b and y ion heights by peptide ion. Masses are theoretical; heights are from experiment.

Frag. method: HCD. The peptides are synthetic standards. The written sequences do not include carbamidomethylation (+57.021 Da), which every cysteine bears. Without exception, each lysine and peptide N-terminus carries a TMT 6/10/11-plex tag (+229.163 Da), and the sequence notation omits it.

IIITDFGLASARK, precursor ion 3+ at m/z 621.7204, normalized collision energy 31
343.254 = 29 (b1+)
376.276 = 7 (y1+)
456.338 = 7 (b2+)
539.832 = 100 (y8++)
647.869 = 7 (y10++)
704.411 = 14 (y11++)
760.954 = 29 (y12++)
785.497 = 36 (b5+)
989.587 = 7 (b7+)

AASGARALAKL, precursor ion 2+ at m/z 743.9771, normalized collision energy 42
132.102 = 3 (y1+)
301.207 = 100 (b1+)
372.244 = 60 (b2+)
407.740 = 4 (b7++)
459.276 = 33 (b3+)
464.282 = 5 (b8++)
486.332 = 6 (y7++)
489.360 = 46 (y2+)
499.801 = 4 (b9++)
514.843 = 10 (y8++)
516.298 = 27 (b4+)
558.359 = 11 (y9++)
560.397 = 58 (y3+)
587.335 = 30 (b5+)
593.877 = 6 (y10++)
673.481 = 31 (y4+)
678.430 = 48 (b10++)
814.473 = 7 (b7+)
927.557 = 5 (b8+)
998.594 = 23 (b9+)
1028.678 = 8 (y8+)
1115.710 = 14 (y9+)
1186.747 = 22 (y10+)

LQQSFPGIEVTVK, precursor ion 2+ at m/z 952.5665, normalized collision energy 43
343.254 = 100 (b1+)
376.276 = 92 (y1+)
471.313 = 79 (b2+)
475.344 = 34 (y2+)
576.392 = 45 (y3+)
599.371 = 63 (b3+)
675.460 = 16 (y4+)
686.403 = 71 (b4+)
804.503 = 11 (y5+)
833.472 = 33 (b5+)
917.587 = 3 (y6+)
930.525 = 2 (b6+)
974.608 = 4 (y7+)
987.546 = 12 (b7+)
1071.661 = 20 (y8+)
1100.630 = 7 (b8+)
1218.729 = 2 (y9+)
1229.673 = 5 (b9+)
1305.762 = 2 (y10+)
1328.741 = 2 (b10+)

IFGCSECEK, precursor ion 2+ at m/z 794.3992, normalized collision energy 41
343.254 = 100 (b1+)
376.276 = 56 (y1+)
490.323 = 33 (b2+)
505.318 = 21 (y2+)
547.344 = 19 (b3+)
665.349 = 32 (y3+)
707.375 = 18 (b4+)
794.392 = 30 (y4+)
881.424 = 14 (y5+)
923.449 = 13 (b6+)
1041.454 = 6 (y6+)
1083.480 = 5 (b7+)
1098.476 = 14 (y7+)
1212.523 = 3 (b8+)
1245.544 = 16 (y8+)

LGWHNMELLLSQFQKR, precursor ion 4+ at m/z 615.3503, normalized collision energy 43
175.119 = 25 (y1+)
343.254 = 22 (b1+)
362.211 = 59 (b4++)
400.276 = 59 (b2+)
404.256 = 5 (y4++)
419.232 = 100 (b5++)
468.285 = 6 (y5++)
484.752 = 14 (b6++)
511.801 = 20 (y6++)
532.377 = 3 (y2+)
549.274 = 27 (b7++)
568.343 = 38 (y7++)
586.355 = 44 (b3+)
605.816 = 10 (b8++)
624.885 = 37 (y8++)
625.015 = 2 (y13+++)
660.435 = 3 (y3+)
681.427 = 38 (y9++)
723.414 = 14 (b4+)
745.948 = 27 (y10++)
807.504 = 5 (y4+)
811.469 = 13 (y11++)
837.457 = 4 (b5+)
868.490 = 10 (y12++)
935.562 = 4 (y5+)
1022.594 = 14 (y6+)
1135.678 = 9 (y7+)
1248.763 = 3 (y8+)

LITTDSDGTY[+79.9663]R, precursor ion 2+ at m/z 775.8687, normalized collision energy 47
175.119 = 63 (y1+)
343.254 = 100 (b1+)
418.149 = 13 (y2+)
456.338 = 32 (b2+)
519.196 = 3 (y3+)
557.386 = 12 (b3+)
576.218 = 84 (y4+)
658.434 = 3 (b4+)
691.245 = 2 (y5+)
773.461 = 13 (b5+)
778.277 = 14 (y6+)
860.493 = 2 (b6+)
893.304 = 1 (y7+)
975.520 = 5 (b7+)
1095.399 = 1 (y9+)